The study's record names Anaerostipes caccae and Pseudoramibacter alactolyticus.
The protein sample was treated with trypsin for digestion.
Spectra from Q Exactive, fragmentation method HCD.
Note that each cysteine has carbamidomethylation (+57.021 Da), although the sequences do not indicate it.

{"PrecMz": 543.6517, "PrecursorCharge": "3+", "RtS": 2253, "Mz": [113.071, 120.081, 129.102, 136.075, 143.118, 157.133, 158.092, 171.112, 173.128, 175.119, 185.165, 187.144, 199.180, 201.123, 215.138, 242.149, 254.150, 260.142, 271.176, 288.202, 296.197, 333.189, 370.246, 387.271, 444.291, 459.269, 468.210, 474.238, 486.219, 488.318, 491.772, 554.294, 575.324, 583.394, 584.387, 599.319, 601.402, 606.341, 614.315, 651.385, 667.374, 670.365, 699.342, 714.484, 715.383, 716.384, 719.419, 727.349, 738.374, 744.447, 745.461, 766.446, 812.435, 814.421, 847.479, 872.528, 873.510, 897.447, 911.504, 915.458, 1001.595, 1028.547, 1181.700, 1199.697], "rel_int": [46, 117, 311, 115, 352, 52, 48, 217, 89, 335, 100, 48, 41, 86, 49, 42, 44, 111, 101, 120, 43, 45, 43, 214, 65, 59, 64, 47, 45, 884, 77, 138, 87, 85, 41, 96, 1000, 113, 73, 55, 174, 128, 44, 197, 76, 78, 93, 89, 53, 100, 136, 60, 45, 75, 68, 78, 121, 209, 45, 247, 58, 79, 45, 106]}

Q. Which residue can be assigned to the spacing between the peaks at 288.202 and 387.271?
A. They sit 99.069 apart, and that matches valine (V) (residue mass 99.068).

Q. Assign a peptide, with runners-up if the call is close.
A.
1. AVMKPTEGTILTVIR - confident, 99%

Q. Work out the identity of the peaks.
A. 175.119 y1, 288.202 y2, 387.271 y3, 488.318 y4, 601.402 y5, 714.484 y6, 1001.595 y9, 1199.697 y11, 171.112 b2, 915.458 b9, 1028.547 b10, 158.092 y1-NH3, 271.176 y2-NH3, 370.246 y3-NH3, 583.394 y5-H2O, 897.447 b9-H2O, 143.118 a2, 173.128 TV-CO internal, 187.144 TI-CO internal, 201.123 TV internal, 215.138 TI internal, 260.142 MK internal, 486.219 PTEGT internal

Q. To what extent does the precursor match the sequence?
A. +0.1 ppm, based on a calculated m/z of 543.6516.

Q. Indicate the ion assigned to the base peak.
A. m/z 601.402 is labelled y5, which refers to the last 5 residues (LTVIR), charge 1+.

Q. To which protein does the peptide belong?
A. DAK2 domain fusion protein YloV (HMP0721_2084, E6MJ99, Pseudoramibacter alactolyticus), residues 124 to 138.

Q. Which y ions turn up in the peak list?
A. y1, y2, y3, y4, y5, y6, y9 and y11.